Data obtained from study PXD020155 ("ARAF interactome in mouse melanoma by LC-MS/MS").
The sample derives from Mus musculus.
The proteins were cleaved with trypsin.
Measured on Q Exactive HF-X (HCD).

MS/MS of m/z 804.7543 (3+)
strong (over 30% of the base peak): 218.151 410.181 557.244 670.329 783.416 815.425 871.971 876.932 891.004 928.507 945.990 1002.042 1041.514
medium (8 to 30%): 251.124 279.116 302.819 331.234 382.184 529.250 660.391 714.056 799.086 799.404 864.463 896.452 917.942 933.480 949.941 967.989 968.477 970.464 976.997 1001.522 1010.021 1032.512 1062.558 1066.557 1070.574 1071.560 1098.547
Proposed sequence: SGQHFLIPQRADSSLDLSELAK
Confidence: 0.99
Precursor error: -1.4 ppm | Intensity explained: 74% | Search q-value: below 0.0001 | From protein: GIT ArfGAP 2 (Git2, E9PVA6) | Taxon: Mus musculus | Observed mass: 2411.241 Da | Order not fixed by the main ion series: S1-Q3, P8-D12, S13-D16, A21-K22
Interpreted peaks: 218.151 = y2; 331.234 = y3; 660.391 = y6; 1062.558 = y10; 815.425 = y15^2+; 871.971 = y16^2+; 928.507 = y17^2+; 1002.042 = y18^2+; 1070.574 = y19^2+; 714.056 = y19^3+; 410.181 = b4; 557.244 = b5; 670.329 = b6; 783.416 = b7; 876.932 = b16^2+; 933.480 = b17^2+; 976.997 = b18^2+; 1041.514 = b19^2+; 967.989 = b18-18^2+; 968.477 = b18-17^2+; 1032.512 = b19-18^2+; 382.184 = a4; 529.250 = a5; 799.086 = parent-17^3+